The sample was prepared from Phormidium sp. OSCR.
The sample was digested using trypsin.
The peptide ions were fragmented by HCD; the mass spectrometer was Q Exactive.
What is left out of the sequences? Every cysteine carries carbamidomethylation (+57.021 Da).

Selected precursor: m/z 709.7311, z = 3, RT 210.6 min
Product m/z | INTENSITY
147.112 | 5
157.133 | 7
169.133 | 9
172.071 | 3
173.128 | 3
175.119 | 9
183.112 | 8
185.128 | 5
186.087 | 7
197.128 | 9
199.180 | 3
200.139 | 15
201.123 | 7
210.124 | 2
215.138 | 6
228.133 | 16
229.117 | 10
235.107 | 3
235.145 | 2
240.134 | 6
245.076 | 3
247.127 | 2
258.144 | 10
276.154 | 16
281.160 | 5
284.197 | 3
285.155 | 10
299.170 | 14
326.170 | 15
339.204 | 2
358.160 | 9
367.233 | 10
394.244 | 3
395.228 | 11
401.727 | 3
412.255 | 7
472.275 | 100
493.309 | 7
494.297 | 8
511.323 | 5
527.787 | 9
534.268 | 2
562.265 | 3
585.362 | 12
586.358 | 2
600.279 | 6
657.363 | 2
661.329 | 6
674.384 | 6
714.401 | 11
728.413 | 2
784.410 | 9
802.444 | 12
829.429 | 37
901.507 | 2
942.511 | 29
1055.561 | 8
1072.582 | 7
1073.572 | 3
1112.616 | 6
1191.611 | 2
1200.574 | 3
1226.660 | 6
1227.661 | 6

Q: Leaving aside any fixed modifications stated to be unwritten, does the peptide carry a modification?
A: No, none.

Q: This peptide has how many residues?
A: Peptide length = 20 residues.

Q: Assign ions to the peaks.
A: [(147.112, "y1 +K"), (276.154, "y2 +E"), (472.275, "y4 +PV"), (585.362, "y5 +I"), (714.401, "y6 +E"), (829.429, "y7 +D"), (942.511, "y8 +L"), (1112.616, "y10 +GL"), (1226.660, "y11 +N"), (228.133, "b2 +QV"), (299.170, "b3 +A"), (412.255, "b4 +I"), (511.323, "b5 +V"), (674.384, "b6 +Y"), (802.444, "b8 +AG"), (901.507, "b9 +V"), (1072.582, "b11 +NG"), (258.144, "y2-H2O"), (210.124, "b2-H2O"), (281.160, "b3-H2O"), (394.244, "b4-H2O"), (395.228, "b4-NH3"), (493.309, "b5-H2O"), (494.297, "b5-NH3"), (657.363, "b6-NH3"), (200.139, "a2"), (157.133, "internal AI-CO"), (169.133, "internal PV-CO"), (172.071, "internal NG"), (185.128, "internal AI"), (197.128, "internal PV"), (201.123, "internal LD-CO"), (229.117, "internal LD"), (235.107, "internal YA"), (245.076, "internal DE"), (284.197, "internal VAI"), (285.155, "internal NGL"), (326.170, "internal PVE"), (358.160, "internal LDE"), (1227.661, "y11+i")]

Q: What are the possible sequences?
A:
- QVAIVYAGVNGLLDEIPVEK	99%

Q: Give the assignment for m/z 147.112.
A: For m/z 147.112, the assignment is y1: the last residue (K), charge 1+.

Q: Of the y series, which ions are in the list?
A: y1, y2, y4, y5, y6, y7, y8, y10 and y11.